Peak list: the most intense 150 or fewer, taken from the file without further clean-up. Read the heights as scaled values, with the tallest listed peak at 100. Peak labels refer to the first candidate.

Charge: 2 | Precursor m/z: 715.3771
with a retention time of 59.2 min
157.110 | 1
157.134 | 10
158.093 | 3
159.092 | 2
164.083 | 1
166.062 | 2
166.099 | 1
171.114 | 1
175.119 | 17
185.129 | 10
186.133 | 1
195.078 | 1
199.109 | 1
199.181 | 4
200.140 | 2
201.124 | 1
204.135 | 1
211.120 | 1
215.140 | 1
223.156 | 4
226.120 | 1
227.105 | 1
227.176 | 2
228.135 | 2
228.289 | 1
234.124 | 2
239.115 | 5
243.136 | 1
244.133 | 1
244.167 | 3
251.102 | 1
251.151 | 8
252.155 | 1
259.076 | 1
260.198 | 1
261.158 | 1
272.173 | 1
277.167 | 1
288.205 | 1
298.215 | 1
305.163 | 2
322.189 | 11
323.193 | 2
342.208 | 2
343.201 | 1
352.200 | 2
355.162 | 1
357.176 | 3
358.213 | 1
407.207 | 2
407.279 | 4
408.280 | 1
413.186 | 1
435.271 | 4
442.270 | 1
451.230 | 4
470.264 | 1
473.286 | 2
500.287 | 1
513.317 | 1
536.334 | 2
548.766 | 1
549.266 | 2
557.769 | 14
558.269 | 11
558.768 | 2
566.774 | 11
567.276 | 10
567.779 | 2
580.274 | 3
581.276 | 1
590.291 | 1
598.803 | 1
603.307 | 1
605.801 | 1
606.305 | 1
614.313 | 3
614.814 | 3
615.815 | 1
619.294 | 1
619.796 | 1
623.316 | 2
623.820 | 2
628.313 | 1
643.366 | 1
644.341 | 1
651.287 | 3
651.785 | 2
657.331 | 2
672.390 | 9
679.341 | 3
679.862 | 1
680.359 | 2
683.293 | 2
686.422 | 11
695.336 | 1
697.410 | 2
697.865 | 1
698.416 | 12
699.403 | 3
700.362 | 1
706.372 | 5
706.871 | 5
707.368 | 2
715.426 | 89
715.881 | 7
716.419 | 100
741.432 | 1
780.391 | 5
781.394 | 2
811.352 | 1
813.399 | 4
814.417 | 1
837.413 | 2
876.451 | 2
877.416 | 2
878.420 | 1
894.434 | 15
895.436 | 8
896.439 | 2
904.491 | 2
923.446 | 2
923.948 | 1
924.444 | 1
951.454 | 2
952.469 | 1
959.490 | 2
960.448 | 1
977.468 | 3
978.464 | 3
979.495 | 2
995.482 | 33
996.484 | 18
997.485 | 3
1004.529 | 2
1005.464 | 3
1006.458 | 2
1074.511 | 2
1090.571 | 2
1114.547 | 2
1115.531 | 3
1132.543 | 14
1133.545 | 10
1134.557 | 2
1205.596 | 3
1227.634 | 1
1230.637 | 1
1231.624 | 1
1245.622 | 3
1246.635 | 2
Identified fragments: y1 +R 175.119 | y2 +F 322.189 | y3 +E 451.230 | y4 +E 580.274 | y5 +V 679.341 | y6 +T 780.391 | y7 +N 894.434 | y8 +T 995.482 | y9 +H 1132.543 | y9++ 566.774 | y10 +L 1245.622 | y10++ 623.316 | y11++ +L 679.862 | b2 +AL 185.129 | b3 +L 298.215 | b4 +H 435.271 | y1-H2O 157.110 | y1-NH3 158.093 | y2-NH3 305.163 | y8-H2O 977.468 | y9-H2O++ 557.769 | y10-H2O++ 614.313 | a2 157.134 | a4 407.279 | precursor-H2O++ 706.372 | int LL-CO 199.181 | int TV 201.124 | int HT-CO 211.120 | int LH-CO 223.156 | int LL 227.176 | int HT 239.115 | int LH 251.151 | int LHT 352.200 | b2 iso1 186.133 | int LH iso1 252.155 | y2 iso1 323.193 | a4 iso1 408.280 | y9-H2O++ iso1 558.269 | y9-H2O++ iso2 558.768 | y9++ iso1 567.276 | y9++ iso2 567.779 | y4 iso1 581.276 | y10-H2O++ iso1 614.814 | y10++ iso1 623.820 | y11++ iso1 680.359 | precursor-H2O++ iso1 706.871 | precursor-H2O++ iso2 707.368 | y6 iso1 781.394 | y7 iso1 895.436 | y7 iso2 896.439 | y8-H2O iso1 978.464 | y8 iso1 996.484 | y8 iso2 997.485 | y9 iso1 1133.545 | y9 iso2 1134.557 | y10 iso1 1246.635
Suggested sequence: ALLHTNTVEEFR
Conf.: confident, 99%
Other possibilities: none close
Modifications: none; Elemental formula: C63H100N18O20; Calculated monoisotopic mass: 1428.7361 Da; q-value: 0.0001; Residues whose order the peaks leave open: none

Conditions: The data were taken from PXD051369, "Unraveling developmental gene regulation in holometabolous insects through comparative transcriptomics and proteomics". The sample was obtained from Bombyx mori. Recorded for this sample: material: whole animal; time: pupa, day 3 post-pupation; stage: pupa. Digestion: trypsin. Fragmentation was carried out by HCD, with Orbitrap Exploris 480 as the instrument.